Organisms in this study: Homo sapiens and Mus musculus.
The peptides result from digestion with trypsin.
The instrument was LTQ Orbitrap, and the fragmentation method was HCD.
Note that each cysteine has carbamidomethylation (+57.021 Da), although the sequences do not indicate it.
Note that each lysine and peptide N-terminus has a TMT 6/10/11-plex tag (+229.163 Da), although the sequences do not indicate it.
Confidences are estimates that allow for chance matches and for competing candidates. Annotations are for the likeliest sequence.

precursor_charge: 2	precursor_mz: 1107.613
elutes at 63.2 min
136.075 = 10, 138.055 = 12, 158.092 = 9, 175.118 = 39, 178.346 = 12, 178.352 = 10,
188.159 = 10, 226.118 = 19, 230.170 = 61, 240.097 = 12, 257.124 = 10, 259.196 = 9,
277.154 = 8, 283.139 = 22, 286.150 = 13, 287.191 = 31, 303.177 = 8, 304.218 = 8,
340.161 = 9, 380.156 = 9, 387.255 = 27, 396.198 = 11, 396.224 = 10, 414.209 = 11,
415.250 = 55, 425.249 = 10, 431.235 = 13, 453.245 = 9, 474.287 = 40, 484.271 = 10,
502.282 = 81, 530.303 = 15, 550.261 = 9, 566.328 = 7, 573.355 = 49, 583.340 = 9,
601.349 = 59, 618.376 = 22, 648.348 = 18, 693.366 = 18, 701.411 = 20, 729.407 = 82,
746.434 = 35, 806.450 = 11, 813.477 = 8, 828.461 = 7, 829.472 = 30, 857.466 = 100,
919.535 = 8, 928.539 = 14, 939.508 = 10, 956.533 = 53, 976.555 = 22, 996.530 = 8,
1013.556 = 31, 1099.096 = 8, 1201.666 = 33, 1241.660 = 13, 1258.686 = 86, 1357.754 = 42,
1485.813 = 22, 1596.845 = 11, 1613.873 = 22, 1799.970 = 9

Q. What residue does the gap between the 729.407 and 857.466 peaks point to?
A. A difference of 128.059 is observed; it matches glutamine (Q), residue mass 128.059.

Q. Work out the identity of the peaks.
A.
| m/z | ion |
|---|---|
| 175.118 | y1 |
| 303.177 | y2 |
| 431.235 | y3 |
| 530.303 | y4 |
| 693.366 | y5 |
| 806.450 | y6 |
| 919.535 | y7 |
| 976.555 | y8 |
| 1201.666 | y10 |
| 1258.686 | y11 |
| 1357.754 | y12 |
| 1485.813 | y13 |
| 1613.873 | y14 |
| 1799.970 | y16 |
| 287.191 | b1 |
| 415.250 | b2 |
| 502.282 | b3 |
| 601.349 | b4 |
| 729.407 | b5 |
| 857.466 | b6 |
| 956.533 | b7 |
| 1013.556 | b8 |
| 158.092 | y1-NH3 |
| 286.150 | y2-NH3 |
| 414.209 | y3-NH3 |
| 1241.660 | y11-NH3 |
| 1596.845 | y14-NH3 |
| 484.271 | b3-H2O |
| 583.340 | b4-H2O |
| 939.508 | b7-NH3 |
| 996.530 | b8-NH3 |
| 259.196 | a1 |
| 387.255 | a2 |
| 474.287 | a3 |
| 573.355 | a4 |
| 701.411 | a5 |
| 829.472 | a6 |
| 928.539 | a7 |
| 1099.096 | precursor-NH3++ |
| 226.118 | PQ internal |
| 257.124 | QQ internal |
| 277.154 | LY internal |
| 283.139 | GPQ internal |
| 340.161 | GPQG internal |
| 396.224 | PQGL internal |
| 136.075 | imm. Y |
| 230.170 | intact tag |

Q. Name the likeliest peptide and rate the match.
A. GQSVQQVGPQGLLYVQQR
Probability correct: 0.99

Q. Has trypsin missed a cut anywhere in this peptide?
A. No.

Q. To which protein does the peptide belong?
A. Protein N-terminal asparagine amidohydrolase (NTAN1, Q96AB6, Homo sapiens), residues 35 to 52 (not unique: other genes encoding it, 1).